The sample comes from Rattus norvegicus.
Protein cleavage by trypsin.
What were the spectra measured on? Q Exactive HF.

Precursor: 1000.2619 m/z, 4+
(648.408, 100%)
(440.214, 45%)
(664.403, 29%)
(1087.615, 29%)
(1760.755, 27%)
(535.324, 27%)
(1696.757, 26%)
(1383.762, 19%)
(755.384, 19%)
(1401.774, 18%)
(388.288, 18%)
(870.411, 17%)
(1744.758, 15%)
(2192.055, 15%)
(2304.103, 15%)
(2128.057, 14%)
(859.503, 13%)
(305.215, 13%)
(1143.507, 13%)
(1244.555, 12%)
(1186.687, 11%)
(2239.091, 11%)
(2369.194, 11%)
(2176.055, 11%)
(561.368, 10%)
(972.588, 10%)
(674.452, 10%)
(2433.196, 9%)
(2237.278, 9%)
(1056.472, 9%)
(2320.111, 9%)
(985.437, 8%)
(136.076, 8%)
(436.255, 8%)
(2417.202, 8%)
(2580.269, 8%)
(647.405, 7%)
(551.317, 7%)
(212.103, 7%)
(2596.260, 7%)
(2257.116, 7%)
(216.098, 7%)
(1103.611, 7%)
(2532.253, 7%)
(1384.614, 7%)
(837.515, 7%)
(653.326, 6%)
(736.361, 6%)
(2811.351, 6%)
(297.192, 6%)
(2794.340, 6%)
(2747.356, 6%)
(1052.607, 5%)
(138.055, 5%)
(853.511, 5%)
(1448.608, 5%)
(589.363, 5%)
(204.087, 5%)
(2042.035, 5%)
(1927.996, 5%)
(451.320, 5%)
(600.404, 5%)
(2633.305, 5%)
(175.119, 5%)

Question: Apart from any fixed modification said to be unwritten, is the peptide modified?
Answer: Yes, a TMTpro tag on the N-terminus, a TMTpro tag on K15 and oxidation on M20.

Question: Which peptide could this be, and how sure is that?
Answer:
1. [TMTpro]-MVIPGGIDVNTYLQK[TMTpro]PSQGM[Oxidation]TSADDFFQGTR	almost certain

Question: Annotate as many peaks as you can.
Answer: 648.41 b3 | 440.21 int. PGGID | 1087.62 b8 | 1760.76 y16 | 535.32 b2 | 1696.76 y16-64 | 1383.76 b11-18 | 755.38 y6 | 1401.77 b11 | 870.41 y7 | 2304.10 y18-17 | 859.50 b6 | 305.22 cleaved tag | 1143.51 y10 | 1244.56 y11 | 1186.69 b9 | 561.37 int. QK[TMTpro] | 972.59 b7 | 674.45 int. LQK[TMTpro] | 1056.47 y9 | 985.44 y8 | 136.08 imm Y | 436.26 b1 | 212.10 int. PGG | 2257.12 y18-64 | 216.10 int. NT | 1384.61 y13-64 | 837.52 int. YLQK[TMTpro] | 2794.34 y22-18 | 1448.61 y13 | 175.12 y1

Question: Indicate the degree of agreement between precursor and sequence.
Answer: The error is -0.6 ppm, given a calculated m/z of 1000.2625.

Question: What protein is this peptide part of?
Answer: Dihydropyrimidinase-related protein 1 (Crmp1, Q62950), residues 64 to 94.